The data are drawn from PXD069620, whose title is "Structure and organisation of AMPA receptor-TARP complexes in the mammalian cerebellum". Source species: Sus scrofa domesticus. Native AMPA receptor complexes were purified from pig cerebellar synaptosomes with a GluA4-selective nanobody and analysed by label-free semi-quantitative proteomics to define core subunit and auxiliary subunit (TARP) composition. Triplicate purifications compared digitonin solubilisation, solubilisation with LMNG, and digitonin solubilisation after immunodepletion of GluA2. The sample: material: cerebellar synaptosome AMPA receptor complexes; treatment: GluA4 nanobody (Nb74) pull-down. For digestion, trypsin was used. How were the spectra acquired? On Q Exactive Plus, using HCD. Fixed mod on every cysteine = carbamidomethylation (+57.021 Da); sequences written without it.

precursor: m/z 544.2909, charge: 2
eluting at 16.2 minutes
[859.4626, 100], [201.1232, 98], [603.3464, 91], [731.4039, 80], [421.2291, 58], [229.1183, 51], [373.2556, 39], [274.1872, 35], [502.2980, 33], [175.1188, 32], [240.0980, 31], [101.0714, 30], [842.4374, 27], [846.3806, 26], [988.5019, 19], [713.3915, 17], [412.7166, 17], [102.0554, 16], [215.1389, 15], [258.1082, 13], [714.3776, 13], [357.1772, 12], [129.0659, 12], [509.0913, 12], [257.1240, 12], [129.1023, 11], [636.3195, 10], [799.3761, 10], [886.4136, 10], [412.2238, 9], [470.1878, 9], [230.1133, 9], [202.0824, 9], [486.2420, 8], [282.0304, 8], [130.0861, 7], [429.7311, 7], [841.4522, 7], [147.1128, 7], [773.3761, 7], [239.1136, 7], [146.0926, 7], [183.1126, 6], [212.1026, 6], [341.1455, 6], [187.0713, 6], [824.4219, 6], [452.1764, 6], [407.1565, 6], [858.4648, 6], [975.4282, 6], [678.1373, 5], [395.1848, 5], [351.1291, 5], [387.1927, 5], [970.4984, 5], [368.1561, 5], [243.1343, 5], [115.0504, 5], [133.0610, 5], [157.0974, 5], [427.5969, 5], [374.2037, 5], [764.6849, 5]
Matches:
- VEQQTEVVR (confident)
Chemical formula: C45H78N14O17
Theoretical neutral mass: 1086.5669 Da
Cleavages seen: 8 of 8
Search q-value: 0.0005
Observed mass: 1086.567 Da
Residues whose order the peaks leave open: none
Annotated peaks:
mz,ion
175.12,y1+
274.19,y2+
373.26,y3+
502.30,y4+
603.35,y5+
731.40,y6+
859.46,y7+
988.50,y8+
229.12,b2+
357.18,b3+
713.39,y6-H2O+
714.38,y6-NH3+
841.45,y7-H2O+
842.44,y7-NH3+
421.23,y7-H2O++
970.50,y8-H2O+
486.24,y8-NH3++
201.12,a2+
212.10,int. QT-H2O
230.11,int. QT
240.10,int. EQ-H2O
257.12,int. QQ
258.11,int. EQ
101.07,imm Q
102.06,imm E